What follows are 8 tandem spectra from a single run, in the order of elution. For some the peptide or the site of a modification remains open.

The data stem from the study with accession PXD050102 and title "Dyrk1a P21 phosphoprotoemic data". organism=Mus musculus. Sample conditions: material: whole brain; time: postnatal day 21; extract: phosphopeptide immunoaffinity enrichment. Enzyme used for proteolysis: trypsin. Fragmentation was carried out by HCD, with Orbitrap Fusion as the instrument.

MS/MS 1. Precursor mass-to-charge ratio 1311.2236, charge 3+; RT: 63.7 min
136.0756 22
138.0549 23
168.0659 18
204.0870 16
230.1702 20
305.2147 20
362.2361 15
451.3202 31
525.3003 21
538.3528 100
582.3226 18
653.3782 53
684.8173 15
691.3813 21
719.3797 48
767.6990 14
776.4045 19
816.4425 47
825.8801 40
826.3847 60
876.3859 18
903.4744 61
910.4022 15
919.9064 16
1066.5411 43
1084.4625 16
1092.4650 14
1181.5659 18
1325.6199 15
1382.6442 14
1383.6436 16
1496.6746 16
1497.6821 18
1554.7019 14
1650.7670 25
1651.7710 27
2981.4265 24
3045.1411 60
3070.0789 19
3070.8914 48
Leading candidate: (tmtpro)-GYGHGQGSYSSYS(ph)N(deam)SYNSPGGGGGSDYSYDSK(tmtpro) [55%]; (tmtpro)-GYGHGQ(deam)GSYSSYS(ph)NSYNSPGGGGGSDYSYDSK(tmtpro) [15%]; (tmtpro)-GYGHGQGSYSSYSNSYNS(ph)PGGGGGSDYSYDSK(tmtpro) with an M+1 precursor [10%]
Explained peaks, taking the likeliest candidate: 451.3202 = y1; 538.3528 = y2; 653.3782 = y3; 816.4425 = y4; 903.4744 = y5; 1066.5411 = y6; 1181.5659 = y7; 1325.6199 = y9; 1382.6442 = y10; 1496.6746 = y12; 1650.7670 = y14; 825.8801 = y14++; 362.2361 = b1; 525.3003 = b2; 582.3226 = b3; 719.3797 = b4; 776.4045 = b5; 684.8173 = b11-NH3++; 910.4022 = b15-H3PO4++; 1092.4650 = b18-H3PO4++; 691.3813 = a4; 136.0756 = Imm-Y; 305.2147 = whole tag; 826.3847 = y14++ iso1; 1383.6436 = y10 iso1; 1497.6821 = y12 iso1; 1651.7710 = y14 iso1

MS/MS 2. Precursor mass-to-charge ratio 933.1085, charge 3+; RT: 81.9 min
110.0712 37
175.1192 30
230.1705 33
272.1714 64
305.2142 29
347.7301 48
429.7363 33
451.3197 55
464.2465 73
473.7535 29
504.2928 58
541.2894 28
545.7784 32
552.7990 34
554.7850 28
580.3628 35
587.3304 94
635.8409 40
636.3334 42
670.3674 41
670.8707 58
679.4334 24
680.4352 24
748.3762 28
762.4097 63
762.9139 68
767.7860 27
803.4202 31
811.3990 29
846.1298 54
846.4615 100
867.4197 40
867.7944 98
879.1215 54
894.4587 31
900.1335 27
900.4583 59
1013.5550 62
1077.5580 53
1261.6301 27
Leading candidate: (tmtpro)-M(ox)GPSSSPIPSPS(ph)PS(ph)PTDSK(tmtpro)R with an M+1 precursor [55%]; (tmtpro)-M(ox)GPSSSPIPS(ph)PSPS(ph)PTDSK(tmtpro)R with an M+1 precursor [15%]
Localization is not certain.
Explained peaks, taking the likeliest candidate: 175.1192 = y1; 347.7301 = y3++; 504.2928 = y6++; 867.4197 = b6; 1077.5580 = b8; 1261.6301 = b10; 587.3304 = y8-H3PO4++; 811.3990 = y12-H3PO4++; 803.4202 = b6-CH4SO; 1013.5550 = b8-CH4SO; 305.2142 = whole tag

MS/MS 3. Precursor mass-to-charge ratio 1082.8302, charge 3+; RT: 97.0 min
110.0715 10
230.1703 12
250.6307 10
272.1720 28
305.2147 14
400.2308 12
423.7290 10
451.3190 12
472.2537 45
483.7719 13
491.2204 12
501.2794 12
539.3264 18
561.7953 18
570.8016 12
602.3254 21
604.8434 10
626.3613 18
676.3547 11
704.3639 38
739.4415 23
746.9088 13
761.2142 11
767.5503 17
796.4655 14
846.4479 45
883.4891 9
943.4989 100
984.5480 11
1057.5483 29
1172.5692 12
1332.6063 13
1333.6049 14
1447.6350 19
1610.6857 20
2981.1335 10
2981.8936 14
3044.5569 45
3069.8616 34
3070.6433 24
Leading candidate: (tmtpro)-PHSIGSTSS(ph)IDGLYDC(cam)DNPPFTTQPR [50%]; (tmtpro)-PHSIGSTS(ph)SIDGLYDC(cam)DNPPFTTQPR [30%]; (tmtpro)-PHSIGST(ph)SSIDGLYDC(cam)DNPPFTTQPR [15%]
Localization is not certain.
Explained peaks, taking the likeliest candidate: 272.1720 = y2; 400.2308 = y3; 501.2794 = y4; 602.3254 = y5; 846.4479 = y7; 423.7290 = y7++; 943.4989 = y8; 472.2537 = y8++; 1057.5483 = y9; 1172.5692 = y10; 1332.6063 = y11; 1447.6350 = y12; 1610.6857 = y13; 539.3264 = b2; 626.3613 = b3; 739.4415 = b4; 796.4655 = b5; 883.4891 = b6; 984.5480 = b7; 483.7719 = b7-H2O++; 570.8016 = b9-H3PO4++; 110.0715 = Imm-H; 305.2147 = whole tag; 1333.6049 = y11 iso1

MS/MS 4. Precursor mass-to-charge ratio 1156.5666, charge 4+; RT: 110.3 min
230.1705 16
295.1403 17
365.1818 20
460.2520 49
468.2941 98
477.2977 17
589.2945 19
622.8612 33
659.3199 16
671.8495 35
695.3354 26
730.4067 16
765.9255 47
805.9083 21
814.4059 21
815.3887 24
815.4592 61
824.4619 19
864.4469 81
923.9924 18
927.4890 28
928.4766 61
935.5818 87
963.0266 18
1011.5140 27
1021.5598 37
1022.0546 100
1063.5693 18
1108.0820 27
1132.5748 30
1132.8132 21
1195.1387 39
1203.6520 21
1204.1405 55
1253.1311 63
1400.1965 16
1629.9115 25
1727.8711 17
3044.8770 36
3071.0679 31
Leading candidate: (tmtpro)-EK(tmtpro)S(ph)PPDQSAVPNT(ph)PPST(ph)PVK(tmtpro)LEEDLPQEPTSR [65%]; (tmtpro)-EK(tmtpro)S(ph)PPDQSAVPNT(ph)PPS(ph)TPVK(tmtpro)LEEDLPQEPTSR [20%]
Localization is not certain.
Explained peaks, taking the likeliest candidate: 460.2520 = y4; 589.2945 = y5; 814.4059 = y7; 927.4890 = y8; 1021.5598 = y15++; 671.8495 = b6++; 864.4469 = b10++; 1203.6520 = y19-H3PO4++; 935.5818 = b3-H3PO4; 468.2941 = b3-H3PO4++; 622.8612 = b6-H3PO4++; 730.4067 = b8-H3PO4++; 765.9255 = b9-H3PO4++; 805.9083 = b9-H2O++; 1629.9115 = b10-H3PO4; 815.4592 = b10-H3PO4++; 1011.5140 = b13-H3PO4++

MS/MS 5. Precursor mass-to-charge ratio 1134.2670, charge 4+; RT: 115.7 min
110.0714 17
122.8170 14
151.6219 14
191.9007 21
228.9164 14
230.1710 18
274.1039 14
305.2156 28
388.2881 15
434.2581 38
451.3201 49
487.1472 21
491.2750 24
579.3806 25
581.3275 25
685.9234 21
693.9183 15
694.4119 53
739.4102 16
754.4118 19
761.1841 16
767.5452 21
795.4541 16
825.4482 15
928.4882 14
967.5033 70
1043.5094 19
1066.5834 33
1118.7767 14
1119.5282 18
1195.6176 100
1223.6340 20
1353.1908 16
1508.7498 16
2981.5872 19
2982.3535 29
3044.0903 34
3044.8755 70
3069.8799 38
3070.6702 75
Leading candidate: (tmtpro)-EGILADC(cam)EK(tmtpro)ETC(cam)S(ph)PVSEGEEFSS(ph)PATNTC(cam)GAK(tmtpro) with an M+1 precursor [25%]; (tmtpro)-EGILADC(cam)EK(tmtpro)ETC(cam)S(ph)PVS(ph)EGEEFSSPATNTC(cam)GAK(tmtpro) with an M+1 precursor [5%]; (tmtpro)-EGILADC(cam)EK(tmtpro)ETC(cam)S(ph)PVSEGEEFS(ph)SPATNTC(cam)GAK(tmtpro) with an M+1 precursor [5%]; (tmtpro)-EGILADC(cam)EK(tmtpro)ETC(cam)SPVS(ph)EGEEFSS(ph)PATNTC(cam)GAK(tmtpro) with an M+1 precursor [5%]
Localization is not certain.
Explained peaks, taking the likeliest candidate: 451.3201 = y1; 579.3806 = y3; 739.4102 = y4; 1223.6340 = y9; 434.2581 = b1; 491.2750 = b2; 305.2156 = whole tag

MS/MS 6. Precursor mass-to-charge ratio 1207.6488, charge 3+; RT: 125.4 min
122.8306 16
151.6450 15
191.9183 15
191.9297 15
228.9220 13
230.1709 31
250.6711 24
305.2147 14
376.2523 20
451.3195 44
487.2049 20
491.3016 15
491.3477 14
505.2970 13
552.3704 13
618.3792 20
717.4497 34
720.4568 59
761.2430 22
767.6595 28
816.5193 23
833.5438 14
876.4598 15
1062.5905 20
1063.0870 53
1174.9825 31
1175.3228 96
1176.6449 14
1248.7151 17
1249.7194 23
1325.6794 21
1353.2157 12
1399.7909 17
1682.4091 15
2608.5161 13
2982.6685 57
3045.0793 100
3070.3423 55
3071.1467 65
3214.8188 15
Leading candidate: (tmtpro)-AELVVIEDAAT(ph)PREPAPLN(deam)GSAAELPATK(tmtpro) with an M+1 precursor [85%]; (tmtpro)-AELVVIEDAAT(ph)PREPAPLNGSAAELPATK(tmtpro) with an M+2 precursor [5%]
The 1 Da shift has two readings: isotope or deamidation.
Explained peaks, taking the likeliest candidate: 451.3195 = y1; 552.3704 = y2; 720.4568 = y4; 833.5438 = y5; 1248.7151 = y10; 1062.5905 = y18++; 376.2523 = b1; 505.2970 = b2; 618.3792 = b3; 717.4497 = b4; 816.5193 = b5; 305.2147 = whole tag; 1063.0870 = y18++ iso1; 1249.7194 = y10 iso1

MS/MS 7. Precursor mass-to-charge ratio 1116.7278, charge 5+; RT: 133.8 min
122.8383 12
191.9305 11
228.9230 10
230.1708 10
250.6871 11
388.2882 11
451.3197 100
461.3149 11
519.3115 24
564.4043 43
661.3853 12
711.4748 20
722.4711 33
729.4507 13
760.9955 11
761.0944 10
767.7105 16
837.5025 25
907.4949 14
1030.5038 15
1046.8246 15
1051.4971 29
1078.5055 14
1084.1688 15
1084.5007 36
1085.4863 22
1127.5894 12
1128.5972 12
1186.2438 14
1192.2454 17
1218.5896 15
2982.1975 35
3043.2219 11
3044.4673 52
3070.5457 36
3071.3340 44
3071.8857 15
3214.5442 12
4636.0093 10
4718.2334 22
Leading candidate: unassigned

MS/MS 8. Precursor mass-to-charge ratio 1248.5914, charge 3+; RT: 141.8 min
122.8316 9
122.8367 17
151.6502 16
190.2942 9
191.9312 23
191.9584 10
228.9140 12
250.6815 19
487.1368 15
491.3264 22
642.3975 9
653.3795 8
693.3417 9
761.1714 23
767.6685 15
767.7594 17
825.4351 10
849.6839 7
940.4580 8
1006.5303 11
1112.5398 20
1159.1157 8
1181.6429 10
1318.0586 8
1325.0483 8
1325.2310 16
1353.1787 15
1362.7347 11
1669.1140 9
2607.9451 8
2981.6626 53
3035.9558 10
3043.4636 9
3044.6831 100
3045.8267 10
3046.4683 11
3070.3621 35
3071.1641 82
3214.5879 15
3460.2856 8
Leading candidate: (tmtpro)-GSDELLSGSVLSSPNSNMSGMVVT(ph)ANGN(deam)DSK(tmtpro) [45%]; (tmtpro)-GSDELLSGSVLSSPNSNMSGMVVT(ph)AN(deam)GNDSK(tmtpro) [10%]
Explained peaks, taking the likeliest candidate: 653.3795 = y3; 825.4351 = y5; 693.3417 = b4; 1006.5303 = b7; 1362.7347 = b11